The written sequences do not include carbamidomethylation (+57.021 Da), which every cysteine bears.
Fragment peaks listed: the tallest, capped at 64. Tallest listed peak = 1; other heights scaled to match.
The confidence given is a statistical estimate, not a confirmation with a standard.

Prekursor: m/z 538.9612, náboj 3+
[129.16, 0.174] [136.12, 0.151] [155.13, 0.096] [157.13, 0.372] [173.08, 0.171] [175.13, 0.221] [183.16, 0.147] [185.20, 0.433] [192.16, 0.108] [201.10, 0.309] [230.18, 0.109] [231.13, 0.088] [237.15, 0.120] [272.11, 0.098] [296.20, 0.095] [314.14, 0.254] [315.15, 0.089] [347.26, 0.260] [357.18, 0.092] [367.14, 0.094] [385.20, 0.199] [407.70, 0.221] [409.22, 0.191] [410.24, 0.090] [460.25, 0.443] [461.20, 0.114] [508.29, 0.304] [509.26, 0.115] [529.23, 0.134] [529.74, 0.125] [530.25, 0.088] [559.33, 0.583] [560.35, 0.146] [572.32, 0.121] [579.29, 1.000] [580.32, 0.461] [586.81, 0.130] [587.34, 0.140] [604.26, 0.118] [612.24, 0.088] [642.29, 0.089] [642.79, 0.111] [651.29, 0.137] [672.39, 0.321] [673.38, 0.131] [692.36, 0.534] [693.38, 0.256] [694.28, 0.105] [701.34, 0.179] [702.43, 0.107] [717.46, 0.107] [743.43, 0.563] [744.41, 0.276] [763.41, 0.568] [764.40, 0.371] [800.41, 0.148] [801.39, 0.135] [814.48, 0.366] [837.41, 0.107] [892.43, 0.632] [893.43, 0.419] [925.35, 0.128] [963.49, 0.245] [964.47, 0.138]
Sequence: EAIEADDKAIVLATR
P(correct): 0.99
Chemical formula: C69H119N19O25
Calculated monoisotopic mass: 1613.8625 Da
Bonds covered: 8 of 14
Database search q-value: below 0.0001
Organism: Trichodesmium erythraeum
Neutral mass: 1613.862 Da
Residues whose order the peaks leave open: E1-A2, A5-A9, A13-T14
Peak identities: 175.13 = y1 | 347.26 = y3 | 460.25 = y4 | 559.33 = y5 | 672.39 = y6 | 586.81 = y11^2+ | 651.29 = y12^2+ | 201.10 = b2 | 314.14 = b3 | 529.23 = b10^2+ | 157.13 = y1-H2O | 173.08 = a2 | 743.43 = y7 or y14^2+ | 461.20 = y4 isotope | 560.35 = y5 isotope | 673.38 = y6 isotope

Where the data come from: Organism(s): Trichodesmium erythraeum IMS101. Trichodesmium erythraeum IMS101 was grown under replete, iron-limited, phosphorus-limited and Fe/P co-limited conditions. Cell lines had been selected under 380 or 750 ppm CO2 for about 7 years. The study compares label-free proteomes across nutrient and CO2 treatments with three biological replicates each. Recorded for this sample: strain: IMS101. The protease here was trypsin. Measured on Orbitrap Fusion. MS2 resolution: low (0.5 m/z tolerance).